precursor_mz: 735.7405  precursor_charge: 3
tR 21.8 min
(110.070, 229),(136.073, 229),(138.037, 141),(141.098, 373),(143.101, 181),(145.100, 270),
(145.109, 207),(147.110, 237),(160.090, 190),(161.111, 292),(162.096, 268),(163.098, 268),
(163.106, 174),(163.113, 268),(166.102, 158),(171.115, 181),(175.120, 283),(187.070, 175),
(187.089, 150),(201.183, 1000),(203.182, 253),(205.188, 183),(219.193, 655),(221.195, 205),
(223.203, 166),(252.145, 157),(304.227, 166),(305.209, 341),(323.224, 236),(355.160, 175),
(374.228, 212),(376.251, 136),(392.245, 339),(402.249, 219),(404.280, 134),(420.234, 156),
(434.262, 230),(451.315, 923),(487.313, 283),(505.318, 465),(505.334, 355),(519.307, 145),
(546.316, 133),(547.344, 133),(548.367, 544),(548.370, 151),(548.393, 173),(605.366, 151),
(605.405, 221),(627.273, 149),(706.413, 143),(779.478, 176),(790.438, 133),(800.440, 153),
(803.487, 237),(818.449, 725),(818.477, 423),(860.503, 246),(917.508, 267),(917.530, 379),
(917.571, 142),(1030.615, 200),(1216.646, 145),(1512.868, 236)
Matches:
1. [iTRAQ8plex]-SLPSEVLGEEGPTGPK[iTRAQ8plex] | almost certain, 99%
Molecular formula: C83[13C]14H161N23[15N]2O32 | Bond coverage: 9 of 15 | Precursor neutral mass: 2204.200 Da | Stretches of unproven order: P3-E5, G8-E10, P12-G14
Peaks accounted for:
451.32 → y1
548.37 → y2
803.49 → y5
402.25 → y5^2+
860.50 → y6
392.25 → b1
505.33 → b2
818.45 → b5
917.53 → b6
1030.62 → b7
487.31 → b2-H2O
800.44 → b5-H2O
305.21 → tag ion

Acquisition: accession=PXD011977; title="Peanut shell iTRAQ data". The sample material stems from Arachis hypogaea. Experimental condition: run type: fraction series; material: shell; extract: high-pH reversed-phase peptide fraction; itraq channels: mixed treatment conditions. The proteins were cleaved with trypsin. Instrument | TripleTOF 5600.